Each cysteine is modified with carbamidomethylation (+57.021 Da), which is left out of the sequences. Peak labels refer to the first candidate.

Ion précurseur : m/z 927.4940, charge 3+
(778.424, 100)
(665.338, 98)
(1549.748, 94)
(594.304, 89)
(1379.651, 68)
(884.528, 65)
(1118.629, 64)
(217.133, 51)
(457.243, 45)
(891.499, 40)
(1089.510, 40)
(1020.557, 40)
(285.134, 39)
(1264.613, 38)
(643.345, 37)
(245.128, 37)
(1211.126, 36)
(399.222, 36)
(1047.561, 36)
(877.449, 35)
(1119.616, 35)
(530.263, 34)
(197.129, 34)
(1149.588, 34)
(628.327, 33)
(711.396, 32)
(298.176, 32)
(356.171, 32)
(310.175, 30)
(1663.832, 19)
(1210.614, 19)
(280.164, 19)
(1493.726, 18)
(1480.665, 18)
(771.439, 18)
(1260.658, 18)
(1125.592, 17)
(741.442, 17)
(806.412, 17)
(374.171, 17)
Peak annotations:
y2 310.175
y3 457.243
y4 594.304
y5 665.338
y6 778.424
y7 891.499
y8 1020.557
y9 1149.588
y10 1264.613
y11 1379.651
y13 1549.748
b7 771.439
b8 884.528
b10 1118.629
int(PV) 197.129
int(PVT-H2O) 280.164
int(HF) 285.134
int(PVT) 298.176
int(AHF) 356.171
int(PVTT) 399.222
int(PVTTM) 530.263
int(PVTTML) 643.345
Best candidate: KLPVTTMLYALGLDDEEILAHFYK - 99%
Modifications: none
Molecular formula: C130H202N28O37S
Monoisotopic mass: 2779.4506 Da
Intensity explained: 69%
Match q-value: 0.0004
Order taken from the database: K1-M7, Y9-A10, G12-L13, Y23-K24

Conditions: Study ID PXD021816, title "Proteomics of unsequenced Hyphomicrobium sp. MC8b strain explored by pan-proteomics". Sample from Hyphomicrobium sp. MC8b. Cell pellets lysed in LDS buffer with bead beating; short SDS-PAGE, single gel band in-gel trypsin digestion; nanoLC C18 90-min gradient on Q Exactive HF, Top20 data-dependent HCD, label-free quantification. Sample conditions: strain: MC8b; material: cells; medium: mineral minimal medium; time: exponential phase; genome: PRJEB40967. Digest: trypsin. Analysis was carried out on Q Exactive HF.